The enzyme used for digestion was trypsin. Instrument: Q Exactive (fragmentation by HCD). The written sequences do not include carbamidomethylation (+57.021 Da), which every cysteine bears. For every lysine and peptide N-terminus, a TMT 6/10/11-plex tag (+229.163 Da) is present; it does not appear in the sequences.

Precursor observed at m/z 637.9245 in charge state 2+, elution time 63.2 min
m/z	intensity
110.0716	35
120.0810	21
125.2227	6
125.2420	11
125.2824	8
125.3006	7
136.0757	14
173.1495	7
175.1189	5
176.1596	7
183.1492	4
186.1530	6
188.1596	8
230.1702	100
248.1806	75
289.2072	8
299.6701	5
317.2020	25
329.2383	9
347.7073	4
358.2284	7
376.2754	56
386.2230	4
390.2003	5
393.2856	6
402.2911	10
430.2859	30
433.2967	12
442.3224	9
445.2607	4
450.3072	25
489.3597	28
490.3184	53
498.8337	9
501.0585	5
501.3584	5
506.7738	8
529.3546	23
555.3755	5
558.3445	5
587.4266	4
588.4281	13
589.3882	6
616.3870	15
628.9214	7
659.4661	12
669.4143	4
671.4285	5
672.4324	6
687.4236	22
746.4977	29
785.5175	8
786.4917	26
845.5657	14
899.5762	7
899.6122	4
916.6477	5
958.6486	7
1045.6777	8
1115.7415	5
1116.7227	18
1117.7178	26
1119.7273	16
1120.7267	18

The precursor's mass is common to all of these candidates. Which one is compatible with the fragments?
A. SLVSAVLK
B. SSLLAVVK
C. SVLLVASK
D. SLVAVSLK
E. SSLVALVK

Answer: A
Tally of matched b and y ions: 14 for A, 4 for B, 7 for C, 10 for D and 8 for E.

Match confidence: 99%
Peak labels:
- tag ion, 230.1702
- a1, 289.2072
- b1, 317.2020
- y1, 376.2754
- a2, 402.2911
- b2, 430.2859
- y2, 489.3597
- a3, 501.3584
- b3, 529.3546
- y3, 588.4281
- b4, 616.3870
- parent-H2O++, 628.9214
- y4, 659.4661
- b5-H2O, 669.4143
- b5, 687.4236
- y5, 746.4977
- b6, 786.4917
- y6, 845.5657
- b7, 899.5762
- y7, 958.6486